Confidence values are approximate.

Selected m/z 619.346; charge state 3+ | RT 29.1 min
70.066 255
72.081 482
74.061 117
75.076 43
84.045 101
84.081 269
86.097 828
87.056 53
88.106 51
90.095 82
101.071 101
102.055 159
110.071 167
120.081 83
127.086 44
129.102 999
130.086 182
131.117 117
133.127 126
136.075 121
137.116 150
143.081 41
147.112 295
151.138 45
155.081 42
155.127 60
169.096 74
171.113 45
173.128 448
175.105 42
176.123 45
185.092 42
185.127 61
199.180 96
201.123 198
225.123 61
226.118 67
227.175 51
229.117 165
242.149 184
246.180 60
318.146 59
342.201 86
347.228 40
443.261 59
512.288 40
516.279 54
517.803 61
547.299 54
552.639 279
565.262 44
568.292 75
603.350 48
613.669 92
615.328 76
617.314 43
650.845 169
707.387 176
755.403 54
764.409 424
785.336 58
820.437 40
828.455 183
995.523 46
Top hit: SLKNLASRVPGQEETVK - very high
Modified residues: none
Theoretical neutral mass: 1855.0163 Da
Protein match: Ubiquitin carboxyl-terminal hydrolase 9X (USP9X, Q93008)
Location: 313-329
Stretches of unproven order: S1-L2, S7-E14
Fragment matches: 70.066 [imm P]; 72.081 [imm V]; 74.061 [y(1)²⁺]; 84.045 [imm E-H2O]; 84.081 [imm K-NH3]; 86.097 [imm L/I]; 87.056 [imm N]; 101.071 [imm Q]; 102.055 [imm E]; 127.086 [int. PG-CO]; 129.102 [y(1)-H2O]; 130.086 [y(1)-NH3]; 147.112 [y(1)]; 155.081 [int. PG]; 173.128 [a(2)]; 185.127 [int. LA]; 201.123 [b(2)]; 246.180 [y(2)]; 347.228 [y(3)]; 443.261 [b(4)]; 552.639 [y(15)³⁺]; 613.669 [parent-NH3³⁺]; 615.328 [y(11)²⁺]; 650.845 [y(12)²⁺]; 707.387 [y(13)²⁺]; 755.403 [b(14)²⁺]; 764.409 [y(14)²⁺]; 828.455 [y(15)²⁺]

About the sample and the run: The specimen is from Homo sapiens. Sample details: strain: U2OS; material: cells; method: SILAC labelling, Q Exactive. The peptides result from digestion with trypsin. The data were collected using HCD fragmentation.